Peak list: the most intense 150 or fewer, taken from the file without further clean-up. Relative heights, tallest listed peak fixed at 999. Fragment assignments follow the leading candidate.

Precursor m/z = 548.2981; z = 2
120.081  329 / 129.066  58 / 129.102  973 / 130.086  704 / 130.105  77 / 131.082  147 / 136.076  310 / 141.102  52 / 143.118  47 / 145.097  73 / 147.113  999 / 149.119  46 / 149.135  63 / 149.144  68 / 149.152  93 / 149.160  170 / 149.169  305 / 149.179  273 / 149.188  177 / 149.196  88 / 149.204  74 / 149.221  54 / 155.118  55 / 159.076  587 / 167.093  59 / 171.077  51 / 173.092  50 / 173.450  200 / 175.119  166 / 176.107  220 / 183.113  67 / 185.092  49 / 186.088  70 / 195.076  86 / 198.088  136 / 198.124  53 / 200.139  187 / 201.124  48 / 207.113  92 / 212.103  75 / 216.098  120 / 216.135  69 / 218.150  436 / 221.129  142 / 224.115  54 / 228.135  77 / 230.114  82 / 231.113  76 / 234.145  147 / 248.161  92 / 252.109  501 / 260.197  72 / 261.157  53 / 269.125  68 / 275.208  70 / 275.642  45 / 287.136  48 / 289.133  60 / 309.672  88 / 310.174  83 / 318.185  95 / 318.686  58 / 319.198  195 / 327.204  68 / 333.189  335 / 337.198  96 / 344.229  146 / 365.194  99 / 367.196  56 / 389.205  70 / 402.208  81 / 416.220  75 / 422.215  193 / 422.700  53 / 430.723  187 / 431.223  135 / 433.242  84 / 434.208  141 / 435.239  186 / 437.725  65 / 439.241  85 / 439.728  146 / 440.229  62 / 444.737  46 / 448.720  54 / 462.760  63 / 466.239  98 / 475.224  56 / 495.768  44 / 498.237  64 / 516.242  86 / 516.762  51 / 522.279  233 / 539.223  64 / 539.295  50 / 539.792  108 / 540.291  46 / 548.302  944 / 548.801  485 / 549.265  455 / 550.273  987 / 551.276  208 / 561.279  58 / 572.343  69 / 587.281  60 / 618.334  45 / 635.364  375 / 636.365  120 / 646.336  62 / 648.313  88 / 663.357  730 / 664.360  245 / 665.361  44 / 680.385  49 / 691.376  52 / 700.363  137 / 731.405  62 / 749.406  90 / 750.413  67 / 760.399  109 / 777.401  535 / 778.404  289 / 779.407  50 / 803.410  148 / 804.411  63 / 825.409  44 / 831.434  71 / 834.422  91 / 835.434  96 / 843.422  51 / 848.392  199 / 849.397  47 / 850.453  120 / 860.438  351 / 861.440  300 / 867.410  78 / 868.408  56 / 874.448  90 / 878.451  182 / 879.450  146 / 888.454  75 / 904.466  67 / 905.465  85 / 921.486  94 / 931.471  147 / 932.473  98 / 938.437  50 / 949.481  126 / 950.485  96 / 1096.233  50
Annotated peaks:
  147.113 y1 +K
  218.150 y2 +A
  319.198 y3 +T
  433.242 y4 +N
  731.405 y7 +GQI
  252.109 b2 +GH[+57.0215]
  365.194 b3 +L
  422.215 b4 +G
  550.273 b5 +Q
  275.642 b5(2+)
  663.357 b6 +I
  777.401 b7 +N
  389.205 b7(2+)
  878.451 b8 +T
  439.728 b8(2+)
  949.481 b9 +A
  129.102 y1-H2O
  130.086 y1-NH3
  200.139 y2-H2O
  201.124 y2-NH3
  646.336 b6-NH3
  860.438 b8-H2O
  430.723 b8-H2O(2+)
  931.471 b9-H2O
  466.239 b9-H2O(2+)
  224.115 a2
  337.198 a3
  522.279 a5
  635.364 a6
  749.406 a7
  850.453 a8
  921.486 a9
  539.295 parent-H2O(2+)
  539.792 parent-NH3(2+)
  548.302 parent(2+)
  145.097 int(TA-CO)
  173.092 int(TA)
  186.088 int(GQ)
  198.088 int(NT-H2O)
  216.098 int(NT)
  228.135 int(IN)
  269.125 int(NTA-H2O)
  287.136 int(NTA)
  130.105 y1-H2O+i
  431.223 b8-H2O(2+)+i
  440.229 b8(2+)+i
  540.291 parent-NH3(2+)+i
  548.801 parent(2+)+i
  551.276 b5+i
  636.365 a6+i
  664.360 b6+i
  665.361 b6+2i
  750.413 a7+i
  778.404 b7+i
  779.407 b7+2i
  861.440 b8-H2O+i
  879.450 b8+i
  932.473 b9-H2O+i
  950.485 b9+i
Proposed sequence: GH[+57.0215]LGQINTAK
Match confidence: 0.60
Competing matches: [+57.0215]-GHLGQINTAK (prob. 0.10)

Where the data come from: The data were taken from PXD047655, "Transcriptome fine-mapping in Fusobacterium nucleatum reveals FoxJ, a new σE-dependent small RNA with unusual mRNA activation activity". Sample source (organism): Fusobacterium nucleatum subsp. nucleatum ATCC 23726. Conditions of this sample: strain: ATCC 23726; material: cells; genome: NZ_CP028109.1. The proteins underwent trypsin digestion. Fragmentation was carried out by HCD, with Orbitrap Fusion as the instrument.